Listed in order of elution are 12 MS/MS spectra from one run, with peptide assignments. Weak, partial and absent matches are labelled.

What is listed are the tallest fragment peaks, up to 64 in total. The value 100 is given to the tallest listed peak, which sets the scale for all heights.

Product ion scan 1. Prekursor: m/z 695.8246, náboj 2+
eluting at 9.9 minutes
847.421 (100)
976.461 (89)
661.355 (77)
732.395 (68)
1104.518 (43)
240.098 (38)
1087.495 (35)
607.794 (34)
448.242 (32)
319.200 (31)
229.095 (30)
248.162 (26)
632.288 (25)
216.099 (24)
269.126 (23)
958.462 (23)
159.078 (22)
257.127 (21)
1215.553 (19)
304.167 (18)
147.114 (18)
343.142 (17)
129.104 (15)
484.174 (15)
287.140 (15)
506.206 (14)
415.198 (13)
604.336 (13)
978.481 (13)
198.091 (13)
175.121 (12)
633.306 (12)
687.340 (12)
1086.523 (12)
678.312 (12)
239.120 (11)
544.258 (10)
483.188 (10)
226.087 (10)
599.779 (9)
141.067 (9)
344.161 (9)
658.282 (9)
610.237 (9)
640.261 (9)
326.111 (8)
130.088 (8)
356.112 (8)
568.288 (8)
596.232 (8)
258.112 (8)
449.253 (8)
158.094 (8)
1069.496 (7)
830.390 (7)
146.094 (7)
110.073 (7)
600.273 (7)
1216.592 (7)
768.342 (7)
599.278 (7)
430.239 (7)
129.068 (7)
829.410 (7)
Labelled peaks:
147.114	y1 +K
248.162	y2 +T
319.200	y3 +A
448.242	y4 +E
604.336	y5 +K(fo)
661.355	y6 +G
732.395	y7 +A
847.421	y8 +D
976.461	y9 +E
1104.518	y10 +Q
159.078	b2 +AS
287.140	b3 +Q
415.198	b4 +Q
129.104	y1-H2O
130.088	y1-NH3
430.239	y4-H2O
829.410	y8-H2O
830.390	y8-NH3
958.462	y9-H2O
1086.523	y10-H2O
1087.495	y10-NH3
544.258	y10-NH3^2
1215.553	y11-NH3
607.794	y11-H2O^2
141.067	b2-H2O
269.126	b3-H2O
129.068	int(AG)
216.099	int(SQ)
240.098	int(QE-H2O)
257.127	int(QQ)
258.112	int(QE)
344.161	int(SQQ)
Candidates: {"ASQQEDAGK(fo)EATK": "very likely"}
Matched intensity: 71% | Bond coverage: 11 of 12 | Residues the ladder does not order: A1-S2

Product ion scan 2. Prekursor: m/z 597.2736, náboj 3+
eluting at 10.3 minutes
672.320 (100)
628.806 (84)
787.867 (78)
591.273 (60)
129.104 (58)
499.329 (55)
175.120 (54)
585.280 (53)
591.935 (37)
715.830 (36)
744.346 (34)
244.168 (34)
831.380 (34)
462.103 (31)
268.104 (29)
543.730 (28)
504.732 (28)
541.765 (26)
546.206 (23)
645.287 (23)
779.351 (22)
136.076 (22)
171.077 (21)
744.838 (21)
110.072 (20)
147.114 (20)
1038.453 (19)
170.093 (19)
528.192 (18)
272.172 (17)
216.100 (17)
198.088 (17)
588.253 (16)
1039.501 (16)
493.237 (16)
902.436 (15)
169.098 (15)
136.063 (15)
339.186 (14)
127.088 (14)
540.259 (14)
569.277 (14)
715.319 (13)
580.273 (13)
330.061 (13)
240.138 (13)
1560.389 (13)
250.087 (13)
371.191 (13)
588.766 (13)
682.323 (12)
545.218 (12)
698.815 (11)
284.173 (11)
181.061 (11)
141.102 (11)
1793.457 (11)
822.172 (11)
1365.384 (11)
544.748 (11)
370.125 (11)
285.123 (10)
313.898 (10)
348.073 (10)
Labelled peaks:
175.120	y1 +R
493.237	y5
541.765	y11^2
585.280	y12^2 +S
628.806	y13^2 +S
672.320	y14^2 +S
715.830	y15^2 +S
744.346	y16^2 +G
787.867	y17^2 +S
831.380	y18^2 +S
216.100	b2 +QS
779.351	y17-NH3^2
198.088	b2-H2O
285.123	b3-H2O
591.273	precursor-H2O^3
Candidates: {"QSSGSSSSGFGASR(me)GSSSR": "likely"}

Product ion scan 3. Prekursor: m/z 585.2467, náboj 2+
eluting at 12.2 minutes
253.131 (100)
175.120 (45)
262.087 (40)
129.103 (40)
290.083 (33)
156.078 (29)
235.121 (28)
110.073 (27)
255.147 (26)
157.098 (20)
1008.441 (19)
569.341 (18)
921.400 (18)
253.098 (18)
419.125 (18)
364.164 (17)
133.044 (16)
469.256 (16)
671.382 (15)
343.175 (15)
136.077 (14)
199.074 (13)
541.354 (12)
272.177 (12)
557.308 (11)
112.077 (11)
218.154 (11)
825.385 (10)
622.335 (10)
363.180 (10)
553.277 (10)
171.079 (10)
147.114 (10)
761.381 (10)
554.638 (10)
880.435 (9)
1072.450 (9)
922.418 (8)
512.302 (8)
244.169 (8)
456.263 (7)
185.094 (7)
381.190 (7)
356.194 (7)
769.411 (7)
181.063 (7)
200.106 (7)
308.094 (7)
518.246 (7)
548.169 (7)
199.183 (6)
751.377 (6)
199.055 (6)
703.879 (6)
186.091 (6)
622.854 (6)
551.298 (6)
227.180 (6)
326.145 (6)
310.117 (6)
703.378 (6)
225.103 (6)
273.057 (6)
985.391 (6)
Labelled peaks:
156.078	y1 +H
253.131	y2 +P
381.190	y3 +Q
551.298	y5 +AV
622.335	y6 +A
751.377	y7 +E
290.083	b2 +C(cam)E
419.125	b3 +E
548.169	b4 +E
235.121	y2-H2O
363.180	y3-H2O
364.164	y3-NH3
133.044	a1
262.087	a2
110.073	Imm-H
Candidates: {"C(cam)EEEAAVQPH": "near certain"}
Matched intensity: 39% | Bond coverage: 7 of 9 | Residues the ladder does not order: C1-E2, A6-V7

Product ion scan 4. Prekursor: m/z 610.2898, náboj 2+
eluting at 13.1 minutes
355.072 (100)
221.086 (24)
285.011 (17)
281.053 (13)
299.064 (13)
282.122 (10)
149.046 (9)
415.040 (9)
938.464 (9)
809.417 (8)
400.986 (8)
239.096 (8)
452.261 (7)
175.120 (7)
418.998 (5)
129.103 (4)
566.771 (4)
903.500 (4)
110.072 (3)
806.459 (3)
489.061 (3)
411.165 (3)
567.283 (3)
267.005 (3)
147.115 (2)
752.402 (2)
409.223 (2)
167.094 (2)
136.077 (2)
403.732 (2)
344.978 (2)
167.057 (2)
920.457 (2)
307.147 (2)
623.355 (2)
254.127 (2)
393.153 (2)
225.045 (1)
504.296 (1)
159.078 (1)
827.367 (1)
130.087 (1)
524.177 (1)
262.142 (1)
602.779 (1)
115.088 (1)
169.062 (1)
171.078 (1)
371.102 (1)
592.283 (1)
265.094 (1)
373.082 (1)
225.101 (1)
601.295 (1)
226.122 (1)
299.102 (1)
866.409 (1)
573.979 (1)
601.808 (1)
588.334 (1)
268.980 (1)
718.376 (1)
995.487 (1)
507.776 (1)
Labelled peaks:
175.120	y1 +R
623.355	y5
752.402	y6 +E
809.417	y7 +G
938.464	y8 +E
566.771	y9^2 +H(cam)
282.122	b2 +SH(cam)
411.165	b3 +E
504.296	y4-H2O
920.457	y8-H2O
393.153	b3-H2O
254.127	a2
110.072	Imm-H
136.077	Imm-Y
Candidates: {"SH(cam)EGETAYIR": "likely"}

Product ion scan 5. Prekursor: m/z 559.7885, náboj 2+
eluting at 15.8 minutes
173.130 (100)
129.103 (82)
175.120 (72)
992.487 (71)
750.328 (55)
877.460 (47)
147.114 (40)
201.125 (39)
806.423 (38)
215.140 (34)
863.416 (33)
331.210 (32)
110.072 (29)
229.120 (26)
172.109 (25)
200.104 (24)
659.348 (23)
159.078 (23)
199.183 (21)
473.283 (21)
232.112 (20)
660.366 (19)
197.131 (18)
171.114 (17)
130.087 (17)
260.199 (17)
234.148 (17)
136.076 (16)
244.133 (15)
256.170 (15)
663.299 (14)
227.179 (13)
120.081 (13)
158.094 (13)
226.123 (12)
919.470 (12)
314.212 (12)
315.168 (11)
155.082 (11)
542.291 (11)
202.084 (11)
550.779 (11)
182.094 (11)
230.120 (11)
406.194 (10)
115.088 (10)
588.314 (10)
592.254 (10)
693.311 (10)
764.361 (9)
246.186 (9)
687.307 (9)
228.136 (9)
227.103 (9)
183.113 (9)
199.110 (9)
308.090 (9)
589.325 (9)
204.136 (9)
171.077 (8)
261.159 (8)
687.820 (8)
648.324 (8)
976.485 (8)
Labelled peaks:
147.114	y1 +K
234.148	y2 +S
406.194	y4 +GD
592.254	y5 +E(cam)
663.299	y6 +A
750.328	y7 +S
863.416	y8 +I
976.485	y9 +I
256.170	b3 +AAI
129.103	y1-H2O
130.087	y1-NH3
115.088	a2
550.779	precursor-H2O^2
Candidates: {"AAIISAE(cam)GDSK": "toss-up", "AAIISAEGD(cam)SK": "long shot"}

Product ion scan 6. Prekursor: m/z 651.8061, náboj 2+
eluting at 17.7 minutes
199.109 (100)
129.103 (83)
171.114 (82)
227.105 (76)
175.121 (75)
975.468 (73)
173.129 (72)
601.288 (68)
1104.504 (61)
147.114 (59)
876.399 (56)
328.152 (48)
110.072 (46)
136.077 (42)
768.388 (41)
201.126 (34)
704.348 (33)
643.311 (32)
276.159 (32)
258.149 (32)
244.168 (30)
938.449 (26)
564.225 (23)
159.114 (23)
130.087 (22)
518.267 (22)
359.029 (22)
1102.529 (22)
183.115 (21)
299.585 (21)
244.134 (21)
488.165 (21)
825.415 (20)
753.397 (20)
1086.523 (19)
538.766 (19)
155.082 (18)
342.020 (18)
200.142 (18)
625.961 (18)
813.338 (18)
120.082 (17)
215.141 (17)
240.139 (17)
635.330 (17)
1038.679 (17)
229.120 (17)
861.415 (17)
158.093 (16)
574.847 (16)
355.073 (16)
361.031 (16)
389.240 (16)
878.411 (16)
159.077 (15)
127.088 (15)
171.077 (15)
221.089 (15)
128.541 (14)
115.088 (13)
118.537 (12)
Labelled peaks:
147.114	y1 +K
276.159	y2 +E
389.240	y3 +L
704.348	y6 +DEA
876.399	y7 +D(cam)
975.468	y8 +V
1104.504	y9 +E
601.288	y10^2 +P
199.109	b2 +TP
328.152	b3 +E
129.103	y1-H2O
130.087	y1-NH3
258.149	y2-H2O
171.114	a2
488.165	int(D(cam)DEA)
Candidates: {"TPEVD(cam)DEALEK": "likely"}

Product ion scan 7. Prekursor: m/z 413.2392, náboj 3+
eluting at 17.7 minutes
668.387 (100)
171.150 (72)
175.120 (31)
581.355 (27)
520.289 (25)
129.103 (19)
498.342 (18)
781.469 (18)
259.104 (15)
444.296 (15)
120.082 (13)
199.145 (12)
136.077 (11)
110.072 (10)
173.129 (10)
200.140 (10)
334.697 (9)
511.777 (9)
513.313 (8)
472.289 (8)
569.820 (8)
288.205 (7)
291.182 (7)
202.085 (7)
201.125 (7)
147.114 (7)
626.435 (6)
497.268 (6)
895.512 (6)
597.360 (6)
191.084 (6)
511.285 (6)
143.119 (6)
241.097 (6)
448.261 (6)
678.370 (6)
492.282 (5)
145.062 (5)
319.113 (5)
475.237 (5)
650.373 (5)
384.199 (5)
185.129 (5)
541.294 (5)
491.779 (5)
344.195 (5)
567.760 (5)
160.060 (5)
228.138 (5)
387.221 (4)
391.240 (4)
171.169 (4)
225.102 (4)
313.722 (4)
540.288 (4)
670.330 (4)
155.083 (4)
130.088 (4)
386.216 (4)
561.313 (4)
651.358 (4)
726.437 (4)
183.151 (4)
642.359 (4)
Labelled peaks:
175.120	y1 +R
288.205	y2 +L
444.296	y3 +K(fo)
581.355	y4 +H
291.182	y4^2
668.387	y5 +S
334.697	y5^2
781.469	y6 +I
391.240	y6^2
895.512	y7 +N
448.261	y7^2
491.779	y8^2 +S
520.289	y9^2 +G
569.820	y10^2 +V
199.145	b2 +VV
650.373	y5-H2O
651.358	y5-NH3
511.285	y9-H2O^2
511.777	y9-NH3^2
561.313	y10-NH3^2
171.150	a2
145.062	int(GS)
173.129	int(IS-CO)
200.140	int(NI-CO)
201.125	int(IS)
202.085	int(SN)
228.138	int(NI)
241.097	int(GSN-H2O)
259.104	int(GSN)
110.072	Imm-H
492.282	y8^2 13C
Candidates: {"VVGSNISHK(fo)LR": "very likely"}
Matched intensity: 69% | Bond coverage: 10 of 10 | Residues the ladder does not order: none

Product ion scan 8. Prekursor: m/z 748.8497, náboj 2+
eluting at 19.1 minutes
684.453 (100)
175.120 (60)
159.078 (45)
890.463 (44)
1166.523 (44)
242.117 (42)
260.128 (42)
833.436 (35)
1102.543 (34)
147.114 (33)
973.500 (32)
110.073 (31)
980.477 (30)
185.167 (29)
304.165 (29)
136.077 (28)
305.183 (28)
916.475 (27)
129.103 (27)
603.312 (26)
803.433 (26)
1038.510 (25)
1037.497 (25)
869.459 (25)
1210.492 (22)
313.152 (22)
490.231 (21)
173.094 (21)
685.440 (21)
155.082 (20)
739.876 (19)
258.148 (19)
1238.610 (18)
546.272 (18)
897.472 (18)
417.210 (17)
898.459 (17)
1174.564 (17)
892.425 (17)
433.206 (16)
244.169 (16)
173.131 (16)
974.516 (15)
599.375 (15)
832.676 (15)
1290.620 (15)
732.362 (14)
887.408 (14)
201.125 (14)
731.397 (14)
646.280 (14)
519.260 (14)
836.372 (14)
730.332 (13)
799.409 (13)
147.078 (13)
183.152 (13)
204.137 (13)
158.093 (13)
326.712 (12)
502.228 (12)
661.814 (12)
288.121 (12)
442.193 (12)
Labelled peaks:
175.120	y1 +R
304.165	y2 +E
490.231	y3 +E(cam)
603.312	y4 +L
803.433	y6 +SI
890.463	y7 +S
1037.497	y8 +M(ox)
519.260	y8^2
1166.523	y9 +E
159.078	b2 +TG
260.128	b3 +T
158.093	y1-NH3
973.500	y8-CH4SO
1102.543	y9-CH4SO
242.117	b3-H2O
313.152	b4-H2O
442.193	b5-H2O
Candidates: {"TGTAEM(ox)SSILE(cam)ER": "likely", "TGTAEM(ox)SSILEE(cam)R": "long shot"}

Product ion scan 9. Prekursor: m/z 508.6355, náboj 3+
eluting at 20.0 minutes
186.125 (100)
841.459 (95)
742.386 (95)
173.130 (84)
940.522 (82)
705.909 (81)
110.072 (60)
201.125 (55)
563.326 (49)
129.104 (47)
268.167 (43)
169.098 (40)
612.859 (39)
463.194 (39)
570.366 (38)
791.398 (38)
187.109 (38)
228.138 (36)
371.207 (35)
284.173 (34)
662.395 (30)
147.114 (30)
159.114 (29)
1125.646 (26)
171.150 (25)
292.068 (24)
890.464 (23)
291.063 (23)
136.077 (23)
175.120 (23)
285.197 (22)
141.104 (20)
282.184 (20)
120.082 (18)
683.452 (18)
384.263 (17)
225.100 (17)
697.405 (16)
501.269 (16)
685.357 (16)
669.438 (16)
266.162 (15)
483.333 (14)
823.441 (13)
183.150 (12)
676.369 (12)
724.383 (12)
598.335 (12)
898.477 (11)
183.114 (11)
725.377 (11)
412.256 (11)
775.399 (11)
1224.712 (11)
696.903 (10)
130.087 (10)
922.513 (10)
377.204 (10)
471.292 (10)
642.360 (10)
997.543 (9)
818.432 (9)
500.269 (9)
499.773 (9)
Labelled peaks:
147.114	y1 +K
284.173	y2 +H
371.207	y3 +S
598.335	y5 +NI
742.386	y7 +GS
841.459	y8 +V
940.522	y9 +V
1125.646	y10 +K(cam)
563.326	y10^2
1224.712	y11 +V
612.859	y11^2
662.395	y12^2 +V
705.909	y13^2 +S
201.125	b2 +IS
683.452	b6
129.104	y1-H2O
130.087	y1-NH3
266.162	y2-H2O
724.383	y7-H2O
823.441	y8-H2O
922.513	y9-H2O
696.903	y13-H2O^2
697.405	y13-NH3^2
183.114	b2-H2O
282.184	b3-H2O
173.130	a2
159.114	int(SV-CO)
169.098	int(SV-H2O)
187.109	int(SV)
225.100	int(SH)
285.197	int(VK(cam))
384.263	int(VVK(cam))
471.292	int(SVVK(cam))
483.333	int(VVK(cam)V)
110.072	Imm-H
Candidates: {"ISVVK(cam)VVGSNISHK": "likely"}

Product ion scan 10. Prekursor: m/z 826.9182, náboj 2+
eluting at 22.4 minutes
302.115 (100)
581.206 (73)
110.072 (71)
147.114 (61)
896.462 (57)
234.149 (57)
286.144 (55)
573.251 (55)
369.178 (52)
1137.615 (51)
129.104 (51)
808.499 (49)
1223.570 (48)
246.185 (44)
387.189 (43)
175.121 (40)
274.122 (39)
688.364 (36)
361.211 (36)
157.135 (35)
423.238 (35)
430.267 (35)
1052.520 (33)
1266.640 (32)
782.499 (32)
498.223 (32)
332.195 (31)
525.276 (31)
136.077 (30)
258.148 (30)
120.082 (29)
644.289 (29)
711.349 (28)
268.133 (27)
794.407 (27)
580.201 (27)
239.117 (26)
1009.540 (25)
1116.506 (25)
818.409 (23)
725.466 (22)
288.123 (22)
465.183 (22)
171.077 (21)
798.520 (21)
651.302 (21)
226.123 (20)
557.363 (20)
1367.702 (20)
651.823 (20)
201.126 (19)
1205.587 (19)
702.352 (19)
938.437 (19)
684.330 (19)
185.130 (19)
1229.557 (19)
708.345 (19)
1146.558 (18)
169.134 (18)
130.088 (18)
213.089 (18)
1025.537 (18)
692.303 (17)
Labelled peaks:
147.114	y1 +K
234.149	y2 +S
430.267	y4 +PV
688.364	y7 +SGN
896.462	y9 +AH
1009.540	y10 +L
1137.615	y12 +GA
1266.640	y13 +E
1367.702	y14 +T
286.144	b3 +(fo)-GSL
387.189	b4 +T
573.251	b6 +EG
644.289	b7 +A
1052.520	b11
1223.570	b13 +GN
129.104	y1-H2O
130.088	y1-NH3
268.133	b3-H2O
369.178	b4-H2O
498.223	b5-H2O
258.148	a3
818.409	precursor-NH3^2
157.135	int(AL-CO)
185.130	int(AL)
201.126	int(SL)
110.072	Imm-H
Candidates: {"(fo)-GSLTEGALAHSGNPVSK": "very likely"}
Matched intensity: 48% | Bond coverage: 11 of 16 | Residues the ladder does not order: G1-L3, A9-H10, G12-N13, P14-V15

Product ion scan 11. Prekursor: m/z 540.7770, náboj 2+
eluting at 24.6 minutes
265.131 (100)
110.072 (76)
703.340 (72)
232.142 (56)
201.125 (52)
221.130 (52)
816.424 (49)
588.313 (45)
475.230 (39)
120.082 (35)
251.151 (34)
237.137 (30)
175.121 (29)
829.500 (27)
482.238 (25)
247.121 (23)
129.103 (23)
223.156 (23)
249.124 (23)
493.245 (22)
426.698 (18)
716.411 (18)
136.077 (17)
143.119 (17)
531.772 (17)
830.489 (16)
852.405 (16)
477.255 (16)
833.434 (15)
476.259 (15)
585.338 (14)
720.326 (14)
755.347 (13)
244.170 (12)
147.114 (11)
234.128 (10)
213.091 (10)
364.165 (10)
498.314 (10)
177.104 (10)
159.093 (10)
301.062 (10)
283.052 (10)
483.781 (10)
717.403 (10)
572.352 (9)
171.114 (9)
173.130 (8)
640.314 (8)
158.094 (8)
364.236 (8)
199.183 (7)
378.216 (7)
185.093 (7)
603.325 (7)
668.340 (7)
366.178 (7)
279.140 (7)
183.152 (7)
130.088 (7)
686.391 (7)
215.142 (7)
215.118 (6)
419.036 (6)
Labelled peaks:
175.121	y1 +R
232.142	y2 +G
475.230	y5 +GAD
588.313	y6 +I
703.340	y7 +D
816.424	y8 +I
265.131	b2 +(fo)-VH
378.216	b3 +I
493.245	b4 +D
158.094	y1-NH3
215.118	y2-NH3
247.121	b2-H2O
237.137	a2
531.772	precursor-H2O^2
143.119	int(IG-CO)
171.114	int(IG)
223.156	int(HI-CO)
251.151	int(HI)
366.178	int(HID)
110.072	Imm-H
Candidates: {"(fo)-VHIDIGADGR": "very likely"}
Matched intensity: 51% | Bond coverage: 6 of 9 | Residues the ladder does not order: V1-H2, G6-D8

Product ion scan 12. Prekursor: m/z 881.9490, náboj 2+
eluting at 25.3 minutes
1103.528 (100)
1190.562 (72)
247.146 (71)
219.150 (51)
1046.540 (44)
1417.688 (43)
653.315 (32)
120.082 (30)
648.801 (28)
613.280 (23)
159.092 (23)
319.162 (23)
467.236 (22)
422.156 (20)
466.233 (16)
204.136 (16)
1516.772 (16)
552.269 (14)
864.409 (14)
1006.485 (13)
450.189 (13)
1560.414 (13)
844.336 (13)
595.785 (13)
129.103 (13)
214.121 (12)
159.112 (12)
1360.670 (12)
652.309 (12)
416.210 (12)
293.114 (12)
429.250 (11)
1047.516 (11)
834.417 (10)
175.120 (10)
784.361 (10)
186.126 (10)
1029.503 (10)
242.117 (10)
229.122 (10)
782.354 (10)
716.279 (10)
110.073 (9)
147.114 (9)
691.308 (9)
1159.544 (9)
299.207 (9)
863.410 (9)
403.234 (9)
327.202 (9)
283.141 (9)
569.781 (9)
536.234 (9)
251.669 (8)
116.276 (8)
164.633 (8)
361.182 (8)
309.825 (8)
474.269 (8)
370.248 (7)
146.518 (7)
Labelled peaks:
147.114	y1 +K
1006.485	y8
1103.528	y9 +P
552.269	y9^2
1190.562	y10 +S
595.785	y10^2
1360.670	y12 +GL
1417.688	y13 +G
1516.772	y14 +V
247.146	b2 +VF
403.234	b4 +VG
129.103	y1-H2O
370.248	y3-H2O
219.150	a2
214.121	int(VGG)
716.279	int(PD(cam)TSEE)
120.082	Imm-F
Candidates: {"VFVGGLSPD(cam)TSEEQIK": "toss-up", "VFVGGLSPDTSEE(cam)QIK": "long shot", "VFVGGLSPDTSE(cam)EQIK": "long shot"}

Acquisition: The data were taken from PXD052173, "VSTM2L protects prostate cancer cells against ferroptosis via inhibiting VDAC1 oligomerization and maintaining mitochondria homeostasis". Organism(s): Homo sapiens. The sample: strain: LNCaP; material: cells; health: prostate cancer; genotype: overexpression of 3xFlag-VSTM2L; treatment: anti-Flag pull-down of VSTM2L; extract: anti-Flag immunoprecipitate, gel bands. Digestion of the proteins employed trypsin. Fragmentation was carried out by HCD, with Q Exactive HF as the instrument.